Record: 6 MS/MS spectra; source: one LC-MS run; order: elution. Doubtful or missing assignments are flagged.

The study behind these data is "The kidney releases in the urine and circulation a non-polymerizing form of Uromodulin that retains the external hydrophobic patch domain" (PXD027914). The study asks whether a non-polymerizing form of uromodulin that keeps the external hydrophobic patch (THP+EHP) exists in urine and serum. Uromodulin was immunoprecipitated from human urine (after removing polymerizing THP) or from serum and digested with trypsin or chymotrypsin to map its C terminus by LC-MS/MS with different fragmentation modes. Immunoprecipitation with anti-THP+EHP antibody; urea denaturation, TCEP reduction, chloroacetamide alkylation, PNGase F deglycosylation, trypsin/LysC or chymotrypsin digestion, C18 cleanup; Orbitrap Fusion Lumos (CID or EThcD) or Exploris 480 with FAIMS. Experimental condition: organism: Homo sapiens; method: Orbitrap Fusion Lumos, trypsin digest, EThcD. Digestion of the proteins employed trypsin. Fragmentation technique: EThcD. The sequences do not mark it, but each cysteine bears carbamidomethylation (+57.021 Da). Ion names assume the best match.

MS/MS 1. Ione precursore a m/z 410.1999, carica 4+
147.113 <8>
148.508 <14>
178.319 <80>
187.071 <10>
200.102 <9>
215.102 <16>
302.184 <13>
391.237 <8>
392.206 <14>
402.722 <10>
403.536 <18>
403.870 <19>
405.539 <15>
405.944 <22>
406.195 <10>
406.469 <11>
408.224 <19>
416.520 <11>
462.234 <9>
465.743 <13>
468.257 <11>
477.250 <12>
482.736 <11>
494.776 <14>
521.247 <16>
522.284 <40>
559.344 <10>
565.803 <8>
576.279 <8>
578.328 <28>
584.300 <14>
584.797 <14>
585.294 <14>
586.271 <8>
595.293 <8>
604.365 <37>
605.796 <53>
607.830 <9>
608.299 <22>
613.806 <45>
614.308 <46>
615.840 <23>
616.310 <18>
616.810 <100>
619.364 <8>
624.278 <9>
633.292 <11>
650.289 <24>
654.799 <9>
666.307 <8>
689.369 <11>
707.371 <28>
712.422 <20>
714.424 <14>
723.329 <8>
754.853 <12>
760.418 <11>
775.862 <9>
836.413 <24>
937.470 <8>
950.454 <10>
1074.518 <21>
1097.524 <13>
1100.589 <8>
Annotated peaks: y1 147.113, y3 391.237, p-NH3^4+ 405.944, p-NH3^4+ M+1 406.195, b11^3+ 416.520, c4 468.257, c8^2+ 482.736, y9-NH3^2+ 521.247, z10^2+ 586.271, b11^2+ 624.278, z11^2+ 654.799, c13^2+ 754.853, z13^2+ 775.862
Peptide: AELHEHVMQGDLMK
Assignment confidence: 0.90
Mods: none
Bond coverage: 6 of 13
Likely also present: FKDLGEENFK (3+), giving y3 408.224, y5 666.307, y6 723.329, y7 836.413

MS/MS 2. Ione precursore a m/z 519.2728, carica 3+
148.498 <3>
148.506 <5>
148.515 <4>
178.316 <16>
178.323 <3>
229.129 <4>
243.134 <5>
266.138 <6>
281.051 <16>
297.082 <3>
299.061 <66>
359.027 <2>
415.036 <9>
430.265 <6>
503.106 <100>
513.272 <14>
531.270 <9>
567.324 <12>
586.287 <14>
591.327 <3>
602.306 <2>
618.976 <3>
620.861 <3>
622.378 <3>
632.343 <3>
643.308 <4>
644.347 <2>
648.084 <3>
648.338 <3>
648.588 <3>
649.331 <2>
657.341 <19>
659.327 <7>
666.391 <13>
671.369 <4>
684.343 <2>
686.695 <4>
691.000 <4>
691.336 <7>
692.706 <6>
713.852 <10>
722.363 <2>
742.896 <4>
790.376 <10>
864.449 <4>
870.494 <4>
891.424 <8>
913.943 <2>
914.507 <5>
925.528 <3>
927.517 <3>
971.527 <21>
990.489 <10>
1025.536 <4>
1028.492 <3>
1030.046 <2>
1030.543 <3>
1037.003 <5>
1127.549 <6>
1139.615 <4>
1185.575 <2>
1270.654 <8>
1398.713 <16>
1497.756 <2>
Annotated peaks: b2 243.134, y4^2+ 266.138, c4 430.265, b10^2+ 513.272, y4 531.270, c5 567.324, z5 586.287, y5 602.306, z6 643.308, y12-H2O^2+ 648.338, z12^2+ 649.331, y12^2+ 657.341, y6 659.327, c6 666.391, z13^2+ 713.852, z7 790.376, z8 891.424, c8 914.507, c9 971.527, z9 990.489, b10 1025.536, z10 1127.549, c11 1139.615, z11+H 1185.575, c12 1270.654, c13 1398.713
Peptide: IEIGHVTFGAPMQR
Assignment confidence: 0.99
Mods: none
Bond coverage: 12 of 13

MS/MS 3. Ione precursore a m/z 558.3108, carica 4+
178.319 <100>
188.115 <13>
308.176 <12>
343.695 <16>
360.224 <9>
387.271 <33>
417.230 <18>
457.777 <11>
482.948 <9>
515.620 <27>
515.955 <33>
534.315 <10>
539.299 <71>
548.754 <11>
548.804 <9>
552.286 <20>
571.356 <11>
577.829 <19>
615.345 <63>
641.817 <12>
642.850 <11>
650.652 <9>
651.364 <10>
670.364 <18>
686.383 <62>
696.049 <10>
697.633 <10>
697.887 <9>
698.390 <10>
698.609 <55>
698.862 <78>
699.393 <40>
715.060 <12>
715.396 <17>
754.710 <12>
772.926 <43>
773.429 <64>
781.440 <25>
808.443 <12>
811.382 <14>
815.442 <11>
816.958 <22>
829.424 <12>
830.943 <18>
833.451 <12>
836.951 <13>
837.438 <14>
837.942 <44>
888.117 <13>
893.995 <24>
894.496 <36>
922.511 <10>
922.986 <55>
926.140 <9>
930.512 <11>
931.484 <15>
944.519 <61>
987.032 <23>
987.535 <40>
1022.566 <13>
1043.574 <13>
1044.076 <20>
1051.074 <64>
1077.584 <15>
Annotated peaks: z2 188.115, y7^2+ 308.176, y8^2+ 343.695, y4 360.224, c4 387.271, y9^2+ 417.230, b15^3+ 515.620, z16^3+ 515.955, c11^2+ 534.315, z11^2+ 539.299, c6 571.356, c12^2+ 577.829, y7 615.345, b13^2+ 642.850, c13^2+ 651.364, z8 670.364, y8 686.383, z21^3+ 696.049, b14^2+ 699.393, z22^3+ 715.060, z22^3+ M+1 715.396, b15^2+ 772.926, z16^2+ 773.429, y16^2+ 781.440, b16^2+ 808.443, y9-H2O 815.442, c16^2+ 816.958, z17^2+ 830.943, y9 833.451, b17^2+ 836.951, c18^2+ 893.995, b9 894.496, z19^2+ 922.986, z10 930.512, c19^2+ 944.519, z20^2+ 987.032, z20^2+ M+1 987.535, c21^2+ 1022.566, z21^2+ 1043.574, z21^2+ M+1 1044.076, c22^2+ 1051.074, z11 1077.584
Peptide: AGLKSPDKPVGSFLFAGPTGVGK
Assignment confidence: 0.99
Mods: none
Bond coverage: 18 of 22

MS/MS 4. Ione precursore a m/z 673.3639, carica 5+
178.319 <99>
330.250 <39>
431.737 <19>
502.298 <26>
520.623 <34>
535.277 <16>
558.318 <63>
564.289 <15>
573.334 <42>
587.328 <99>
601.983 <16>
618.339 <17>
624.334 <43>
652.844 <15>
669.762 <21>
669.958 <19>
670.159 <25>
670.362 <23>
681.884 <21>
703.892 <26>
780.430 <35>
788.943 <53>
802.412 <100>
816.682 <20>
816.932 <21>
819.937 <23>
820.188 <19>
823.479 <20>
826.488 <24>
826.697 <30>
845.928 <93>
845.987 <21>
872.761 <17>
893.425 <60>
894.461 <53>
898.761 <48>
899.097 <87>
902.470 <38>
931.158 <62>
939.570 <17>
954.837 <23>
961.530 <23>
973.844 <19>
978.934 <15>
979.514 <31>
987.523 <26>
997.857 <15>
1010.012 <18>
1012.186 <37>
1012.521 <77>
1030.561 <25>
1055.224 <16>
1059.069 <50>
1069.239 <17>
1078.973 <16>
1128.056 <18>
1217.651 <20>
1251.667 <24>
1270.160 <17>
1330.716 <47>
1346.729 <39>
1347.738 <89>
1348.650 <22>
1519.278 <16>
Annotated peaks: c3 330.250, z8^2+ 431.737, c5 502.298, b16^3+ 520.623, y16^3+ 535.277, b17^3+ 558.318, y17^3+ 564.289, c6 573.334, b18^3+ 587.328, y18^3+ 601.983, b12^2+ 618.339, z12^2+ 624.334, z13^2+ 652.844, p-H2O^5+ 669.762, p-NH3^5+ 669.958, p-NH3^5+ M+1 670.159, p-NH3^5+ M+2 670.362, c14^2+ 703.892, b16^2+ 780.430, c16^2+ 788.943, y16^2+ 802.412, c8 826.488, y17^2+ 845.928, z18^2+ 894.461, y18^2+ 902.470, z28^3+ 931.158, c9 939.570, z29^3+ 954.837, c30^3+ 961.530, z30^3+ 973.844, z20^2+ 979.514, y20^2+ 987.523, z31^3+ 1012.186, z31^3+ M+1 1012.521, c21^2+ 1030.561, c22^2+ 1059.069, c33^3+ 1069.239, c26^2+ 1251.667
Peptide: ALKDGARPLDPTPGAVLSPADGAVSQLGPIEHGR
Assignment confidence: 0.90
Mods: none
Bond coverage: 16 of 33

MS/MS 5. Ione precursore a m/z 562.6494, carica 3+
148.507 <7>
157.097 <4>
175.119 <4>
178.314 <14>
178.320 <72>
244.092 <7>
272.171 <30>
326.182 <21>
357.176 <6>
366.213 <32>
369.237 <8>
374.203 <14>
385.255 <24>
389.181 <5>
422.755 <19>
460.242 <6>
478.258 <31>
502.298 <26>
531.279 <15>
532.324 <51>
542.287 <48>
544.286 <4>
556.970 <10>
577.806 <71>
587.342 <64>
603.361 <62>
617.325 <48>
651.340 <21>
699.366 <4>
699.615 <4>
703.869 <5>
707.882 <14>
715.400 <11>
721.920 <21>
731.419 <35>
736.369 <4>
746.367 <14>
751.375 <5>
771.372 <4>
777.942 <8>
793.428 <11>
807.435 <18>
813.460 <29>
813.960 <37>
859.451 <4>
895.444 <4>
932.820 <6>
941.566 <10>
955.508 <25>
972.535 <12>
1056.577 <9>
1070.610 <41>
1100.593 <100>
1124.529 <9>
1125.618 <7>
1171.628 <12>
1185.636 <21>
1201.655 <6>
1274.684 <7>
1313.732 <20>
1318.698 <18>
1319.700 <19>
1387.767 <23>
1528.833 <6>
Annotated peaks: y1 175.119, b2 244.092, y2 272.171, b3 357.176, y6^2+ 366.213, z3 369.237, c3 374.203, y3 385.255, y7^2+ 422.755, b8^2+ 478.258, c4 502.298, y4 532.324, b9^2+ 542.287, p-NH3^3+ 556.970, b10^2+ 577.806, z5 587.342, y5 603.361, c5 617.325, b11^2+ 651.340, b12-NH3^2+ 699.366, b12^2+ 707.882, z6 715.400, y12^2+ 721.920, y6 731.419, c6 746.367, z13^2+ 777.942, c7 859.451, z8 941.566, b8 955.508, c8 972.535, z9 1070.610, c9 1100.593, c10 1171.628, z10 1185.636, y10 1201.655, z11 1313.732, c11 1318.698, c11 M+1 1319.700, c13 1528.833
Peptide: DQIKDEIIQAFLPR
Assignment confidence: 0.70
Alternatives: DQLKDEIIQAFLPR (confidence 0.20)
Leucine and isoleucine cannot be told apart here.

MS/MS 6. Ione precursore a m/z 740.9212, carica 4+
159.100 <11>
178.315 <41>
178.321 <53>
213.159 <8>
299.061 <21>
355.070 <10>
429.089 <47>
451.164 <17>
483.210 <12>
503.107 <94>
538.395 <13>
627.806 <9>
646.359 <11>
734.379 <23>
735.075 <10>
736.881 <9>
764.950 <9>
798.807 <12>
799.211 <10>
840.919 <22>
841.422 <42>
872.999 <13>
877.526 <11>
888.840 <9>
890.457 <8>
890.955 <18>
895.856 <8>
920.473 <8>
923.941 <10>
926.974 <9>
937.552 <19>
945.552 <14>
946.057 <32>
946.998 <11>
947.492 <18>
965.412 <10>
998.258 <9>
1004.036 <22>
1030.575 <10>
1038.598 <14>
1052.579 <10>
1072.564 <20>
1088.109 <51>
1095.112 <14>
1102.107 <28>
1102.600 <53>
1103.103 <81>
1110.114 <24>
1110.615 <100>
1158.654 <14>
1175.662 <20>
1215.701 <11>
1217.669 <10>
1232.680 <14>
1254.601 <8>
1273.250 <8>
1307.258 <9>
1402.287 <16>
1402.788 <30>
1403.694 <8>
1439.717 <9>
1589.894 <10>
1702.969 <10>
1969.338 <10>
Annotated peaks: z1 159.100, c6 646.359, z15^2+ 872.999, c16^2+ 945.552, z19^2+ 1158.654, c10 1217.669, z22^2+ 1307.258, c24^2+ 1402.287, c24^2+ M+1 1402.788
Peptide: EMAALLKEWKVPLLIHQPAYNLLNR
Assignment confidence: 0.90
Mods: none
Bond coverage: 5 of 24